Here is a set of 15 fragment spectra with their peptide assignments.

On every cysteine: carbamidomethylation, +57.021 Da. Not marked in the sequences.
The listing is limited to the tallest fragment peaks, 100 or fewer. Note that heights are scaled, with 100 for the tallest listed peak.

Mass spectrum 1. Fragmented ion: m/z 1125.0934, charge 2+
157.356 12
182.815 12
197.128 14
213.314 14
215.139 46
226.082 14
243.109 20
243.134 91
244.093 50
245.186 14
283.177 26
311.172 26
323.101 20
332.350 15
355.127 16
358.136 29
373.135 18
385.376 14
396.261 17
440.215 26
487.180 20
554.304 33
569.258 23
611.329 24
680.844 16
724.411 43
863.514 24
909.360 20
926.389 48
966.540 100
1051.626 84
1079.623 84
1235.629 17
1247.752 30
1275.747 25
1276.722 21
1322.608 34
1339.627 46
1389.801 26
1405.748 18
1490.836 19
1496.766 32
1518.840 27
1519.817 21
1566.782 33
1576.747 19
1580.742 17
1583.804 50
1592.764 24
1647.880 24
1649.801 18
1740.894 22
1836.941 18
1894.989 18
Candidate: IELGPGVSGRIPVNEENQDLL
Chance of being right: 99%
Fragment matches: 245.19: y2+, 1496.77: y13+, 1583.80: y14+, 1836.94: y17+, 243.13: b2+, 966.54: b10+, 1079.62: b11+, 1275.75: b13+, 1389.80: b14+, 1518.84: b15+, 1647.88: b16+, 1566.78: y14-NH3+, 215.14: a2+, 1051.63: a11+, 1247.75: a13+, 1490.84: a15+, 311.17: int(PVN), 355.13: int(NEE-H2O), 358.14: int(NQD), 373.14: int(NEE), 440.22: int(PVNE), 487.18: int(NEEN), 554.30: int(PGVSGR), 569.26: int(PVNEE)

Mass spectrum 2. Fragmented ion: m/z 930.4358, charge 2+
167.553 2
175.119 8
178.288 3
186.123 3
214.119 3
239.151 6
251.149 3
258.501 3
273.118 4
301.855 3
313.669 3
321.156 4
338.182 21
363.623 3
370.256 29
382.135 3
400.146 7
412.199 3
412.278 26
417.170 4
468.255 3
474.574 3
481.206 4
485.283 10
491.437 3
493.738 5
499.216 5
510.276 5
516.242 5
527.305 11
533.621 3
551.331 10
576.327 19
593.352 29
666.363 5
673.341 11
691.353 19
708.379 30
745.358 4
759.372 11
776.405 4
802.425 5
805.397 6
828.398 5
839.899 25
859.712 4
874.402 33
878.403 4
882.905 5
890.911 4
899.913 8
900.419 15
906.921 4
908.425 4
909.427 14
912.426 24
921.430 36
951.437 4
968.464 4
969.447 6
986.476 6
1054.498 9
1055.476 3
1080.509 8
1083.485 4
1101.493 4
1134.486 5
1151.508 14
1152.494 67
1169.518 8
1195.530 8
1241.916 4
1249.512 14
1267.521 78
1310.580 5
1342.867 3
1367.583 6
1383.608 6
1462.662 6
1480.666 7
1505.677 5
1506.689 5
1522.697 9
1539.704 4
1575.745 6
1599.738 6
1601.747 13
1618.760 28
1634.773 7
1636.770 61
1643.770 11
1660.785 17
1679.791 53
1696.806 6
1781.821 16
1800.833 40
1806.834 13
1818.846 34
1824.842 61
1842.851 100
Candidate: SGTGNVSRDYDDVRRY
Chance of being right: 99%
Fragment matches: 338.18: y2+, 593.35: y4+, 708.38: y5+, 986.48: y7+, 1101.49: y8+, 417.17: b5+, 516.24: b6+, 759.37: b8+, 874.40: b9+, 1152.49: b11+, 1267.52: b12+, 1522.70: b14+, 839.90: b15++, 321.16: y2-NH3+, 576.33: y4-NH3+, 691.35: y5-NH3+, 805.40: y6-H2O+, 968.46: y7-H2O+, 969.45: y7-NH3+, 1083.49: y8-H2O+, 878.40: y15-NH3++, 400.15: b5-NH3+, 499.22: b6-NH3+, 1134.49: b11-H2O+, 1249.51: b12-H2O+, 1660.79: b15-H2O+, 921.43: precursor-H2O++, 273.12: int(TGN), 412.28: int(VRR), 527.31: int(DVRR)

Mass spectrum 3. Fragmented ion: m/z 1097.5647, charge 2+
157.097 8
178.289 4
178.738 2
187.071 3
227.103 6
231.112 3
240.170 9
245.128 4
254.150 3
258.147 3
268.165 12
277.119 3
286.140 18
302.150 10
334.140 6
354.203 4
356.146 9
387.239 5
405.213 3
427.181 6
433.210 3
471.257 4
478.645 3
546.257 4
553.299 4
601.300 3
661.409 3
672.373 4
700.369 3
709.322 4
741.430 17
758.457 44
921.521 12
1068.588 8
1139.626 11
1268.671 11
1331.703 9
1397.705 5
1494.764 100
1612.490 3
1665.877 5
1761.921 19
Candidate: VGEFPGIPEEAFYPPIIRY
Chance of being right: 99%
Fragment matches: 661.41: y5+, 758.46: y6+, 921.52: y7+, 1068.59: y8+, 1139.63: y9+, 1268.67: y10+, 1397.71: y11+, 1494.76: y12+, 1761.92: y15+, 157.10: b2+, 286.14: b3+, 433.21: b4+, 700.37: b7+, 741.43: y6-NH3+, 258.15: a3+, 405.21: a4+, 672.37: a7+, 187.07: int(GE), 227.10: int(PE), 245.13: int(FP), 268.17: int(PGI), 277.12: int(EF), 302.15: int(FPG), 334.14: int(GEF), 356.15: int(PEE), 427.18: int(PEEA), 471.26: int(YPPI)

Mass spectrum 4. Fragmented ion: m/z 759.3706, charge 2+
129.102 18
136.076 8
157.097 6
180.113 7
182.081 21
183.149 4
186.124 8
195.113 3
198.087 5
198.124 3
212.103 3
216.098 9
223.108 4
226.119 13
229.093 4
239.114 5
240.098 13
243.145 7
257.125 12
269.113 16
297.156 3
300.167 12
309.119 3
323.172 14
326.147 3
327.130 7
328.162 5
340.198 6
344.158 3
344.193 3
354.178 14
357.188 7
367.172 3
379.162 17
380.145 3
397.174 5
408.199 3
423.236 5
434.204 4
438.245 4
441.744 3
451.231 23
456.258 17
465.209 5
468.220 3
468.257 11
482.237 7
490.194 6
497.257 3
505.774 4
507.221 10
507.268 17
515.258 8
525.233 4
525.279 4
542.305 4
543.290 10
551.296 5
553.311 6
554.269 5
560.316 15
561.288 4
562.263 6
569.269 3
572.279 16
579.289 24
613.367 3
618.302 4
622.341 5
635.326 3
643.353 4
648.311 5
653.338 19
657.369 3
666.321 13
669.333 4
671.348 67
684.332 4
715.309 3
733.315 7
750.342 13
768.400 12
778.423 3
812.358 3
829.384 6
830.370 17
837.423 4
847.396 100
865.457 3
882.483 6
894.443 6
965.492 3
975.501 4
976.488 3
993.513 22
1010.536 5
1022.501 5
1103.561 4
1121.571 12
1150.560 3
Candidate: VGGGGKSQPPQQQSY
Chance of being right: 99%
Fragment matches: 182.08: y1+, 269.11: y2+, 397.17: y3+, 525.23: y4+, 750.34: y6+, 847.40: y7+, 157.10: b2+, 328.16: b5+, 456.26: b6+, 543.29: b7+, 671.35: b8+, 768.40: b9+, 865.46: b10+, 993.51: b11+, 497.26: b11++, 1121.57: b12+, 561.29: b12++, 379.16: y3-H2O+, 380.15: y3-NH3+, 507.22: y4-H2O+, 733.32: y6-NH3+, 829.38: y7-H2O+, 830.37: y7-NH3+, 438.25: b6-H2O+, 525.28: b7-H2O+, 653.34: b8-H2O+, 975.50: b11-H2O+, 976.49: b11-NH3+, 1103.56: b12-H2O+, 129.10: a2+, 186.12: a3+, 300.17: a5+, 643.35: a8+, 195.11: int(PP), 198.09: int(SQ-H2O), 198.12: int(QP-CO), 216.10: int(SQ), 226.12: int(QP), 229.09: int(GGGG), 243.15: int(GGK), 257.13: int(QQ), 323.17: int(QPP), 326.15: int(QQS-H2O), 344.16: int(QQS), 344.19: int(KSQ), 354.18: int(PQQ), 451.23: int(QPPQ), 482.24: int(PQQQ), 569.27: int(PQQQS), 579.29: int(PPQQQ), 666.32: int(PPQQQS), 136.08: immonium Y

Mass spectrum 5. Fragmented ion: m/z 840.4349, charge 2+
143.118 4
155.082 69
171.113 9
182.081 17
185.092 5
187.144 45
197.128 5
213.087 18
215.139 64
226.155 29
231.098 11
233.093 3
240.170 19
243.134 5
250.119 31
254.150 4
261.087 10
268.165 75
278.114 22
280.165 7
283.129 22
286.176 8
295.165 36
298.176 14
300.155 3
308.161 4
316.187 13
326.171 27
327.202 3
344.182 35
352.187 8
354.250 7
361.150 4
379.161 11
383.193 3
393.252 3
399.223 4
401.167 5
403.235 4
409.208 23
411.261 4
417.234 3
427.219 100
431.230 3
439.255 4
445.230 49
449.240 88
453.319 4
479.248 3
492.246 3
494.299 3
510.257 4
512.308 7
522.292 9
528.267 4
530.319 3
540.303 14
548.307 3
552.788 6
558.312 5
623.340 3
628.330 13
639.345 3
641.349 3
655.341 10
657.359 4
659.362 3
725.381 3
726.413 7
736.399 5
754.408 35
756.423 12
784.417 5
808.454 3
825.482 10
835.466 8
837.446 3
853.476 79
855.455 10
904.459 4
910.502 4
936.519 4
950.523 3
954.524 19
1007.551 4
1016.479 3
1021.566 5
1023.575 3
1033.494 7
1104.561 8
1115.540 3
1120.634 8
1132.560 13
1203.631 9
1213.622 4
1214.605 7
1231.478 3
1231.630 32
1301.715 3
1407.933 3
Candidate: NYTPKKGDEVVPGLY
Chance of being right: 99%
Fragment matches: 182.08: y1+, 295.17: y2+, 352.19: y3+, 449.24: y4+, 548.31: y5+, 1301.72: y12+, 278.11: b2+, 379.16: b3+, 904.46: b8+, 1033.49: b9+, 1132.56: b10+, 1231.63: b11+, 431.23: y4-H2O+, 261.09: b2-NH3+, 361.15: b3-H2O+, 1115.54: b10-NH3+, 1213.62: b11-H2O+, 1214.61: b11-NH3+, 250.12: a2+, 1104.56: a10+, 1203.63: a11+, 254.15: int(VPG), 268.17: int(PGL), 327.20: int(TPK), 354.25: int(PKK), 401.17: int(GDEV), 655.34: int(PKKGDE)

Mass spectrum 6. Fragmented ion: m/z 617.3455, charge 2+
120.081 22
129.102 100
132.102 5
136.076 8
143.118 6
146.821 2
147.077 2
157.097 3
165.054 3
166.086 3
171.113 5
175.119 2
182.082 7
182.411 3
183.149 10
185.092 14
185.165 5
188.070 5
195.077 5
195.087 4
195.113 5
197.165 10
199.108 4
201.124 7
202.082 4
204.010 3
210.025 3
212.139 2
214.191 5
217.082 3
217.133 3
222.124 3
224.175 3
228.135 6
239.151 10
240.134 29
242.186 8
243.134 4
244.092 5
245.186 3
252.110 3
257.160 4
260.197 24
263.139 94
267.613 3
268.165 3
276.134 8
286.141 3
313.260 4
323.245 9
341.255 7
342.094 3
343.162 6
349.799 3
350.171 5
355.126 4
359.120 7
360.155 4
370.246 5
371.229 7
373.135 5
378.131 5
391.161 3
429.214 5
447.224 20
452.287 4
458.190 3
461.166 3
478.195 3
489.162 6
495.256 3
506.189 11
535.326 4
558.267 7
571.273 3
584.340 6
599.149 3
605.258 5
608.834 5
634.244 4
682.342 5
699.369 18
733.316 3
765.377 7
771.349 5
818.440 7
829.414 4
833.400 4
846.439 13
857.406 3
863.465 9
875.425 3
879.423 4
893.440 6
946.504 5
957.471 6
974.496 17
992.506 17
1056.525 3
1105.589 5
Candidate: KLVQDDFQKL
Chance of being right: 99%
Fragment matches: 132.10: y1+, 260.20: y2+, 535.33: y4+, 765.38: y6+, 893.44: y7+, 447.22: y7++, 992.51: y8+, 1105.59: y9+, 242.19: b2+, 341.26: b3+, 584.34: b5+, 699.37: b6+, 846.44: b7+, 974.50: b8+, 370.25: y3-H2O+, 371.23: y3-NH3+, 875.43: y7-H2O+, 224.18: b2-H2O+, 323.25: b3-H2O+, 452.29: b4-NH3+, 682.34: b6-NH3+, 829.41: b7-NH3+, 957.47: b8-NH3+, 214.19: a2+, 313.26: a3+, 818.44: a7+, 946.50: a8+, 608.83: precursor-NH3++, 343.16: int(VQD), 359.12: int(QDD), 378.13: int(DDF), 391.16: int(DFQ), 458.19: int(VQDD), 506.19: int(QDDF), 120.08: immonium F

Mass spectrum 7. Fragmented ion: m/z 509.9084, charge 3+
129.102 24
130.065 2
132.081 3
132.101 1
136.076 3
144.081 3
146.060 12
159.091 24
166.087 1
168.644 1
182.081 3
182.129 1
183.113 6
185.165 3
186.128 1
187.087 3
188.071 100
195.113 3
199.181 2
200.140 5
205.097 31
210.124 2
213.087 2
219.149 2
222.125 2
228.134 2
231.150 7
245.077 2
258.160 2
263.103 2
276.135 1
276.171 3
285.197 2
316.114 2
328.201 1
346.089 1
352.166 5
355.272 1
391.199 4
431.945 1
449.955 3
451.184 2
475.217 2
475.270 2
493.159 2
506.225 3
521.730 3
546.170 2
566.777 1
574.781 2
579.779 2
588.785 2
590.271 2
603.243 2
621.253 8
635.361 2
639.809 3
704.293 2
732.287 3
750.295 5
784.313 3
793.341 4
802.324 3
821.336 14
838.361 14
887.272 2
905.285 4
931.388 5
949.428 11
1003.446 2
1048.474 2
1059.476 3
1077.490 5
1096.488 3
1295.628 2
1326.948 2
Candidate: KFDDDEAKQVFW
Chance of being right: 99%
Fragment matches: 205.10: y1+, 352.17: y2+, 276.17: b2+, 391.20: b3+, 506.23: b4+, 621.25: b5+, 750.30: b6+, 821.34: b7+, 949.43: b8+, 475.22: b8++, 1077.49: b9+, 588.79: b10++, 187.09: y1-H2O+, 258.16: b2-H2O+, 603.24: b5-H2O+, 732.29: b6-H2O+, 1059.48: b9-H2O+, 579.78: b10-H2O++, 793.34: a7+, 316.11: int(DEA), 328.20: int(AKQ), 346.09: int(DDD), 493.16: int(FDDD), 159.09: immonium W

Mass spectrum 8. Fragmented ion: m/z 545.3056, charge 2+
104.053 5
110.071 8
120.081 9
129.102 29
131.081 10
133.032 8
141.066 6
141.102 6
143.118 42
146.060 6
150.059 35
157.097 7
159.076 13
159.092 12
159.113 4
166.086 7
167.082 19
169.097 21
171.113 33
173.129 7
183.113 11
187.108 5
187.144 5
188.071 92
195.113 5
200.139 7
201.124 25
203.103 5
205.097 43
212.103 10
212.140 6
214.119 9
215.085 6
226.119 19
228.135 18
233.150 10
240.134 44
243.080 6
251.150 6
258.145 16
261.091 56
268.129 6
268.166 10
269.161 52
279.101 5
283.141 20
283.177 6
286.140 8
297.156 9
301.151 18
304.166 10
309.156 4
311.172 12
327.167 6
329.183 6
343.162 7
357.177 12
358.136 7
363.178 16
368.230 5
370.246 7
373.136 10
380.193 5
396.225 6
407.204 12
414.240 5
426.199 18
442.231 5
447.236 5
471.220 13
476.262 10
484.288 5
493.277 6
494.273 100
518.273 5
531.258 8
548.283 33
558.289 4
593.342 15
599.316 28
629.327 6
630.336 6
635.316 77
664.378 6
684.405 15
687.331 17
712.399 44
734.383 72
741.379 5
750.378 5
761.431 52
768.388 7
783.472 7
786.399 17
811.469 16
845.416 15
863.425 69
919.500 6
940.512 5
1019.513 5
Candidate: AVSAPAVPQHL
Chance of being right: 99%
Fragment matches: 269.16: y2+, 494.27: y4+, 593.34: y5+, 664.38: y6+, 761.43: y7+, 919.50: y9+, 171.11: b2+, 258.15: b3+, 329.18: b4+, 251.15: y2-H2O+, 380.19: y3-NH3+, 476.26: y4-H2O+, 240.13: b3-H2O+, 311.17: b4-H2O+, 143.12: a2+, 268.17: int(PAV), 327.17: int(SAPA), 363.18: int(PQH), 396.23: int(AVPQ), 493.28: int(PAVPQ), 630.34: int(PAVPQH), 110.07: immonium H

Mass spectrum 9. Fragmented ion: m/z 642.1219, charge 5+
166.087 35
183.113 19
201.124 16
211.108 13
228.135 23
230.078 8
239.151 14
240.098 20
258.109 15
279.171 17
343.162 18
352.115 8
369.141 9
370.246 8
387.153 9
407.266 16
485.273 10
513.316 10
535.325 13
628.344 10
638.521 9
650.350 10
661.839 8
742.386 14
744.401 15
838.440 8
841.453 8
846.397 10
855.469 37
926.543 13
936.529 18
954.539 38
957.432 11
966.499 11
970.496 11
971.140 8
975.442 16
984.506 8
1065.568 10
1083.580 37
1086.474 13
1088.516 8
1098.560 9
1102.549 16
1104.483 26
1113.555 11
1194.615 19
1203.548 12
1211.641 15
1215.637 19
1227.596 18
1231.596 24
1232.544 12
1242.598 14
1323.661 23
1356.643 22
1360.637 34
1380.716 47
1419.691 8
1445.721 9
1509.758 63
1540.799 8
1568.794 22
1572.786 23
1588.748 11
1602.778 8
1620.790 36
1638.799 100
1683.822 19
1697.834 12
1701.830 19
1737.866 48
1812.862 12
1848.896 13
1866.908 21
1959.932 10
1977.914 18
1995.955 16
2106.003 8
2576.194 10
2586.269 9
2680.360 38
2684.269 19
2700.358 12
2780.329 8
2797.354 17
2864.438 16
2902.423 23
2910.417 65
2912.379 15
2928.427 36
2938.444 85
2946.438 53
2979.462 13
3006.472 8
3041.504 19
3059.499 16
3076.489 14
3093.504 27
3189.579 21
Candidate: LNDVREKVEQEEVEETERSEKDQKLF
Chance of being right: 99%
Fragment matches: 166.09: y1+, 279.17: y2+, 407.27: y3+, 535.33: y4+, 650.35: y5+, 1380.72: y11+, 1509.76: y12+, 1638.80: y13+, 1737.87: y14+, 1866.91: y15+, 1995.96: y16+, 2864.44: y23+, 2979.46: y24+, 3093.50: y25+, 228.14: b2+, 343.16: b3+, 855.47: b7+, 954.54: b8+, 1083.58: b9+, 1211.64: b10+, 1568.79: b13+, 1697.83: b14+, 2928.43: b24+, 3041.50: b25+, 1620.79: y13-H2O+, 1848.90: y15-H2O+, 2106.00: y17-H2O+, 3076.49: y25-NH3+, 211.11: b2-NH3+, 838.44: b7-NH3+, 936.53: b8-H2O+, 1065.57: b9-H2O+, 1194.62: b10-NH3+, 1323.66: b11-NH3+, 661.84: b11-H2O++, 2910.42: b24-H2O+, 926.54: a8+, 1540.80: a13+, 638.52: precursor-H2O^5, 230.08: int(ND), 240.10: int(EQ-H2O), 258.11: int(EQ), 369.14: int(EQE-H2O), 370.25: int(QKL), 387.15: int(EQE), 485.27: int(KVEQ), 513.32: int(VREK)

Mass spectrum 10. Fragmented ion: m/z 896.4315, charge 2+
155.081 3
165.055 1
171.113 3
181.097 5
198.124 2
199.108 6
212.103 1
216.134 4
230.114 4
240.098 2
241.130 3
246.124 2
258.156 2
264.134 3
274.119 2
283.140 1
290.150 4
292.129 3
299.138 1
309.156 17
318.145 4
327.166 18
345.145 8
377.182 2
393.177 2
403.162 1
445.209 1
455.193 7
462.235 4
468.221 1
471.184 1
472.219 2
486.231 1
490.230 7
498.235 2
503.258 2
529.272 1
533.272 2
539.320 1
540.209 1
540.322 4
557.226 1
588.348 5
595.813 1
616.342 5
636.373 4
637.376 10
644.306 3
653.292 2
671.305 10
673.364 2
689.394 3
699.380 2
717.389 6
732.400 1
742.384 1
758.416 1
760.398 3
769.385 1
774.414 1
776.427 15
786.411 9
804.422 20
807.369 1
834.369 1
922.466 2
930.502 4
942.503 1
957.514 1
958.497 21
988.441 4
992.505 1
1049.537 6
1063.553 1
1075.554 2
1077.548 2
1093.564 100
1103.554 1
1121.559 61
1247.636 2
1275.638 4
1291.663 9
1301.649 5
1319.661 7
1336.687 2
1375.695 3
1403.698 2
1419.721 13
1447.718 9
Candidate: TRSGTITSPGYPTQYY
Chance of being right: 99%
Fragment matches: 345.15: y2+, 671.31: y5+, 834.37: y6+, 988.44: y8+, 258.16: b2+, 503.26: b5+, 616.34: b6+, 717.39: b7+, 804.42: b8+, 958.50: b10+, 1121.56: b11+, 1319.66: b13+, 1447.72: b14+, 455.19: y3-H2O+, 557.23: y4-NH3+, 653.29: y5-H2O+, 241.13: b2-NH3+, 486.23: b5-NH3+, 699.38: b7-H2O+, 786.41: b8-H2O+, 1103.55: b11-H2O+, 1301.65: b13-H2O+, 588.35: a6+, 689.39: a7+, 776.43: a8+, 930.50: a10+, 1093.56: a11+, 1291.66: a13+, 1419.72: a14+, 309.16: int(PTQ-H2O), 318.15: int(PGY), 327.17: int(PTQ), 393.18: int(TQY), 490.23: int(YPTQ), 644.31: int(PGYPTQ)

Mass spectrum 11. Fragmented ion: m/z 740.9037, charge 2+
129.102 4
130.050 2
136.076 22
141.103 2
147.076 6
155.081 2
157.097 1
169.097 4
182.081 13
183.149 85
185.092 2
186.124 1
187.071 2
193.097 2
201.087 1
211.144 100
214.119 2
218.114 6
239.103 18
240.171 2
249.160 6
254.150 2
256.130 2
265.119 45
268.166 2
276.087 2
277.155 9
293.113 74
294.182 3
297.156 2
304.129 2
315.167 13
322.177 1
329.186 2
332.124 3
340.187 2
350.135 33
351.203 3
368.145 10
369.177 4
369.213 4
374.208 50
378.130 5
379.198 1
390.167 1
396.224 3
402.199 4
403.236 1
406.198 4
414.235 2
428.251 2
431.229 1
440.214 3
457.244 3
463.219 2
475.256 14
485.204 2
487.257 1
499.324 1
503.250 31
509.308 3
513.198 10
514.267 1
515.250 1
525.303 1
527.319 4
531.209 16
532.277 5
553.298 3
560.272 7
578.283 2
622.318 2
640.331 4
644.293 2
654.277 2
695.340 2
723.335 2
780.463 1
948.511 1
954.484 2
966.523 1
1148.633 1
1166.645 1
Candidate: EGKVLPGVDALSPAQ
Chance of being right: 90%
Fragment matches: 147.08: y1+, 218.11: y2+, 402.20: y4+, 954.48: y10+, 187.07: b2+, 315.17: b3+, 414.24: b4+, 527.32: b5+, 780.46: b8+, 966.52: b10+, 1166.65: b12+, 130.05: y1-NH3+, 201.09: y2-NH3+, 297.16: b3-H2O+, 396.22: b4-H2O+, 509.31: b5-H2O+, 948.51: b10-H2O+, 475.26: b10-NH3++, 1148.63: b12-H2O+, 499.32: a5+

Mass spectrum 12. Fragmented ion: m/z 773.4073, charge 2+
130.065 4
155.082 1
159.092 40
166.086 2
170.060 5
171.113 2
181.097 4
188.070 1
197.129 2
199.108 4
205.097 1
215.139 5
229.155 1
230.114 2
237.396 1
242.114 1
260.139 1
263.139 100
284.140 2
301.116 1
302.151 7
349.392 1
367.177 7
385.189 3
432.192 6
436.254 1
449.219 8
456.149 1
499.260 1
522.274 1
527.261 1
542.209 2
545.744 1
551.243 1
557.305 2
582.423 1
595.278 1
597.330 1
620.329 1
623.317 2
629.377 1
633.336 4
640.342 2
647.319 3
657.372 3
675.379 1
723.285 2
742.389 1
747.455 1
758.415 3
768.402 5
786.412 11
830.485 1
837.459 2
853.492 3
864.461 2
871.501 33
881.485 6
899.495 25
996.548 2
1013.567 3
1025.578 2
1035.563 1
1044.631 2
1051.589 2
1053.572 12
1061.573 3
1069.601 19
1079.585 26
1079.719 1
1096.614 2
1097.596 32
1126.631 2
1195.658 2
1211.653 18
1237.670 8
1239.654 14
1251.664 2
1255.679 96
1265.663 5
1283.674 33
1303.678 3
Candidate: ELTGRTQLPTWPF
Chance of being right: 99%
Fragment matches: 166.09: y1+, 263.14: y2+, 449.22: y3+, 647.32: y5+, 1303.68: y11+, 557.31: b5+, 786.41: b7+, 899.50: b8+, 996.55: b9+, 1097.60: b10+, 1283.67: b11+, 742.39: y6-H2O+, 640.34: b6-H2O+, 768.40: b7-H2O+, 881.49: b8-H2O+, 1079.59: b10-H2O+, 1265.66: b11-H2O+, 633.34: b11-H2O++, 215.14: a2+, 758.42: a7+, 871.50: a8+, 1069.60: a10+, 1255.68: a11+, 171.11: int(PT-CO), 181.10: int(PT-H2O), 199.11: int(PT), 230.11: int(TQ), 284.14: int(WP), 367.18: int(PTW-H2O), 385.19: int(PTW), 159.09: immonium W

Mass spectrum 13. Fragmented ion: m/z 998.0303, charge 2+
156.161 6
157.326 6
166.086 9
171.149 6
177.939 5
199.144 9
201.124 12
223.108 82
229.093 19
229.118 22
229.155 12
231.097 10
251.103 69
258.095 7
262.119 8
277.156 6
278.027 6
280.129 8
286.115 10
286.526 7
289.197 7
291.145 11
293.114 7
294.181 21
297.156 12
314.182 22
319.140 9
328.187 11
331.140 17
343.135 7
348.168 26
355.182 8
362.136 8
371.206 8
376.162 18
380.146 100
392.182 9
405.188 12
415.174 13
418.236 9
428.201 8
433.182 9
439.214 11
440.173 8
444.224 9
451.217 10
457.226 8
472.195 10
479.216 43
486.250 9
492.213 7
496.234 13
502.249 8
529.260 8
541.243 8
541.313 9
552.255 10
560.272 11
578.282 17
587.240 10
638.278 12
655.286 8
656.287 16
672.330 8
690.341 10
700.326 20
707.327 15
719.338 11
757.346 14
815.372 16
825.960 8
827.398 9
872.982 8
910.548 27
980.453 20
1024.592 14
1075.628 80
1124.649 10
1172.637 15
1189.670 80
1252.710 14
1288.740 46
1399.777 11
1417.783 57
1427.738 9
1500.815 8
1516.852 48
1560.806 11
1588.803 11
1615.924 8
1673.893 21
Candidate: SYEVVEVNPVTRSQIKF
Chance of being right: 99%
Fragment matches: 166.09: y1+, 294.18: y2+, 1075.63: y9+, 1189.67: y10+, 1288.74: y11+, 1417.78: y12+, 1516.85: y13+, 1615.92: y14+, 872.98: y15++, 251.10: b2+, 380.15: b3+, 479.22: b4+, 578.28: b5+, 707.33: b6+, 1588.80: b14+, 277.16: y2-NH3+, 1172.64: y10-NH3+, 1399.78: y12-H2O+, 362.14: b3-H2O+, 560.27: b5-H2O+, 223.11: a2+, 451.22: a4+, 1560.81: a14+, 171.15: int(VV-CO), 199.14: int(VV), 201.12: int(VT), 229.12: int(EV), 293.11: int(YE), 328.19: int(EVV), 392.18: int(YEV), 541.31: int(PVTRS)

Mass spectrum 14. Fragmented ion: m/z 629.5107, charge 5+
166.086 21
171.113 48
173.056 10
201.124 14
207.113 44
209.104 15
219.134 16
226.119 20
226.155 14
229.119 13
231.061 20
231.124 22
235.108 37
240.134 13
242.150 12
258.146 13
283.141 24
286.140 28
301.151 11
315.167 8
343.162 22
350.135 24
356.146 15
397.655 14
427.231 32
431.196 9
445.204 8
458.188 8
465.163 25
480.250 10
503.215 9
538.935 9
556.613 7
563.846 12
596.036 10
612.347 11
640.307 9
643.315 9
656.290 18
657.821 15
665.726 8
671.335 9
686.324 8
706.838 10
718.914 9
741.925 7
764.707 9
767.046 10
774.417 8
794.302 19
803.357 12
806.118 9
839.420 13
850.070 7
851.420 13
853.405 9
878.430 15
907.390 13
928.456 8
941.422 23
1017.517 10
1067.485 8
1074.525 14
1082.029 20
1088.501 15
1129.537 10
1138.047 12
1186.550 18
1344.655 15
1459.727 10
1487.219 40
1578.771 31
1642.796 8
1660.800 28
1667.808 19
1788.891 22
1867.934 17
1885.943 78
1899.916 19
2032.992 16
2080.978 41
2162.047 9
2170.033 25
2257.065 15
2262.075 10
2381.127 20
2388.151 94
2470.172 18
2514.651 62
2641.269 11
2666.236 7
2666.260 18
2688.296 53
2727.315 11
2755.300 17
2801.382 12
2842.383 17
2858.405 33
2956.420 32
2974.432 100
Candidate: GIDGIGDKPEEFPKVERSDFEGEGKHASL
Chance of being right: 99%
Fragment matches: 219.13: y2+, 427.23: y4+, 612.35: y6+, 1074.53: y10+, 1660.80: y15+, 1788.89: y16+, 1885.94: y17+, 2162.05: y19+, 2388.15: y21+, 839.42: y22+++, 2688.30: y24+, 1344.66: y24++, 2801.38: y25+, 2858.41: y26+, 1487.22: y27++, 171.11: b2+, 286.14: b3+, 343.16: b4+, 201.12: y2-H2O+, 1642.80: y15-H2O+, 2956.42: y27-NH3+, 258.15: a3+, 315.17: a4+, 301.15: int(GDK), 350.14: int(SDF), 356.15: int(PEE), 503.22: int(PEEF)

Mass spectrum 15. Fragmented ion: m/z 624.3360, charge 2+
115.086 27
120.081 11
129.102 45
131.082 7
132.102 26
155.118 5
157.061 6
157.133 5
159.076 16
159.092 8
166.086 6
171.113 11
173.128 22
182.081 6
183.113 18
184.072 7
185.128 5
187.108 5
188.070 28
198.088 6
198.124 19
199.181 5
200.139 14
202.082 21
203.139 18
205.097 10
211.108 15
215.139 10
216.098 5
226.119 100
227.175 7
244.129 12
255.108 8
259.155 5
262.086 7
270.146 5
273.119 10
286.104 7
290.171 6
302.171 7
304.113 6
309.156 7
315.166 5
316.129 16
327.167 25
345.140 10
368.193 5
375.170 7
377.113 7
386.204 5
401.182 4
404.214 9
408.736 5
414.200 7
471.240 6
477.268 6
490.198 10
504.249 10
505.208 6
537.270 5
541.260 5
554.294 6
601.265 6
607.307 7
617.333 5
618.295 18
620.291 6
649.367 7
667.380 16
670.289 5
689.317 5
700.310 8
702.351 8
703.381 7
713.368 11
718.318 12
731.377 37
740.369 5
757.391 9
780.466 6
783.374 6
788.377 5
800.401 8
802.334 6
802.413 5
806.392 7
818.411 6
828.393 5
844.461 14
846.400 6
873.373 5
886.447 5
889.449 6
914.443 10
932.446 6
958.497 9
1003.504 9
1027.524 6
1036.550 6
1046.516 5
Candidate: LNM[Oxidation]DKIINSAL
Chance of being right: 99%
Fragment matches: 132.10: y1+, 203.14: y2+, 290.17: y3+, 404.21: y4+, 375.17: b3+, 490.20: b4+, 618.30: b5+, 731.38: b6+, 844.46: b7+, 958.50: b8+, 185.13: y2-H2O+, 386.20: y4-H2O+, 1003.50: y9-NH3+, 211.11: b2-NH3+, 554.29: b5-CH4SO+, 601.27: b5-NH3+, 667.38: b6-CH4SO+, 713.37: b6-H2O+, 780.47: b7-CH4SO+, 471.24: b8-NH3++, 1027.52: b9-H2O+, 200.14: a2+, 703.38: a6+, 255.11: int(NSA-H2O), 273.12: int(NSA), 315.17: int(INS), 377.11: int(NM[Oxidation]D), 504.25: int(M[Oxidation]DKI), 505.21: int(NM[Oxidation]DK)

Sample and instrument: Organism(s): Caenorhabditis elegans. Peptides were produced with chymotrypsin as the protease.